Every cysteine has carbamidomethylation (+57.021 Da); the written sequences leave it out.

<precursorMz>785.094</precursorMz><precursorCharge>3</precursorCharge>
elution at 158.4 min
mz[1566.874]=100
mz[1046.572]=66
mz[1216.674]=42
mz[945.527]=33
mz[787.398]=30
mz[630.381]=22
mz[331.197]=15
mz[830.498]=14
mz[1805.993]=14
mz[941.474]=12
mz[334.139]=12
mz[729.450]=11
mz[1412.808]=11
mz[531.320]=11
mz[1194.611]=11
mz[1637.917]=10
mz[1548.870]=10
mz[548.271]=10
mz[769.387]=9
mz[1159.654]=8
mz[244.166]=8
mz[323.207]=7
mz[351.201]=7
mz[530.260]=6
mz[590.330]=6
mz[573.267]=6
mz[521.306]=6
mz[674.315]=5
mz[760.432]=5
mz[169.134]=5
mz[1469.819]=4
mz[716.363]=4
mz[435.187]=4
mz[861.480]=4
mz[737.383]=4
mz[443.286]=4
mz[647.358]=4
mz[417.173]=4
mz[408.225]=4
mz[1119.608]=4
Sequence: FGEITPAAPGPVGITDTVVTVSPK, confident, 98%
Chemical formula: C107H173N25O34
Theoretical neutral mass: 2352.2577 Da
Bond coverage: 16 of 23
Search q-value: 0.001
Source protein: PTS mannose transporter subunit IIABC (APY09_06090, A0A0V8RSK9)
Protein positions: 665-688
Species: Schaalia odontolytica
Precursor neutral mass: 2352.260 Da
Residues the ladder does not order: F1-E3, I4-T5, P6-A7, P11-V12, T20-V21, P23-K24
Peak identities: [(244.166, "y(2)"), (331.197, "y(3)"), (531.320, "y(5)"), (630.381, "y(6)"), (729.450, "y(7)"), (830.498, "y(8)"), (945.527, "y(9)"), (1046.572, "y(10)"), (1159.654, "y(11)"), (1216.674, "y(12)"), (1412.808, "y(14)"), (1469.819, "y(15)"), (1566.874, "y(16)"), (1637.917, "y(17)"), (1805.993, "y(19)"), (334.139, "b(3)"), (548.271, "b(5)"), (716.363, "b(7)"), (787.398, "b(8)"), (941.474, "b(10)"), (1194.611, "b(13)"), (1548.870, "y(16)-H2O"), (530.260, "b(5)-H2O"), (769.387, "b(8)-H2O"), (351.201, "internal PGPV"), (408.225, "internal PGPVG"), (521.306, "internal PGPVGI")]

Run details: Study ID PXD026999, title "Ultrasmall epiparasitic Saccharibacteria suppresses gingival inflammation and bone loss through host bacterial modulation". Species of origin: Schaalia odontolytica. Recorded for this sample: material: cell wall; medium: brain heart infusion (BHI) broth; time: 24 h growth; extract: mutanolysin-released cell wall proteins. The digestion used trypsin. For these measurements the instrument was Orbitrap Fusion.